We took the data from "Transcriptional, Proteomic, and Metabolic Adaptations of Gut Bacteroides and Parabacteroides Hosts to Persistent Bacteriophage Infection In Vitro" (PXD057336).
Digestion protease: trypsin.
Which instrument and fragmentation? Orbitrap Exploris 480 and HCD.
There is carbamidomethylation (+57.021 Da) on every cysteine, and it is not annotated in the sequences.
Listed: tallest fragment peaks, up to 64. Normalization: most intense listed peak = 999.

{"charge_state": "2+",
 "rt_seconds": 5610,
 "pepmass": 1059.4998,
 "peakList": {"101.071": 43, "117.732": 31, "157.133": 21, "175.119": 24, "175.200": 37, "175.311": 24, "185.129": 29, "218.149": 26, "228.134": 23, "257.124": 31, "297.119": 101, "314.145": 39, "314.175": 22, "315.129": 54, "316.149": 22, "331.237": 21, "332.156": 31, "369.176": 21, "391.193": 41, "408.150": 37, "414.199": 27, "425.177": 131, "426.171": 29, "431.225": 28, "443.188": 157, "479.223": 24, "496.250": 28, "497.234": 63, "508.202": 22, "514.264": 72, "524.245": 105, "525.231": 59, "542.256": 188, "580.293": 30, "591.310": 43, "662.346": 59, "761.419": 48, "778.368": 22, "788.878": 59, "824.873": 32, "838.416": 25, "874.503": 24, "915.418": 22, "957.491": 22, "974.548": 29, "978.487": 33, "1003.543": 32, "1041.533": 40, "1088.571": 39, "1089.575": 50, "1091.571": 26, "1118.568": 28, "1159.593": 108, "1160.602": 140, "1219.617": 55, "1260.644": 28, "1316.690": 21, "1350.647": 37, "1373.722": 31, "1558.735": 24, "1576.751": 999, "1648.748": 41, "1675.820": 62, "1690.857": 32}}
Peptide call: EGQQVPEMTDEIVASISER
Certainty: secure, 99%
Theoretical neutral mass: 2116.9947 Da
Matched intensity: 67%
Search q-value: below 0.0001
Protein match: Phosphoribosylaminoimidazole-succinocarboxamide synthase (purC, A0A139LFQ4)
Residues: 276-294
Species: Bacteroides intestinalis
Peak identities:
mz,ion
101.071,immonium Q
175.119,y1
228.134,internal-QV
257.124,internal-QQ
297.119,b3-H2O
314.145,internal-GQQ
315.129,b3
391.193,y3
425.177,b4-H2O
443.188,b4
514.264,a5
524.245,b5-H2O
525.231,b5-NH3
542.256,b5
591.310,y5
662.346,y6
761.419,y7
788.878,y14 2+
838.416,y15 2+
874.503,y8
1003.543,y9
1118.568,y10
1219.617,y11
1350.647,y12
1558.735,y14-H2O
1576.751,y14
1675.820,y15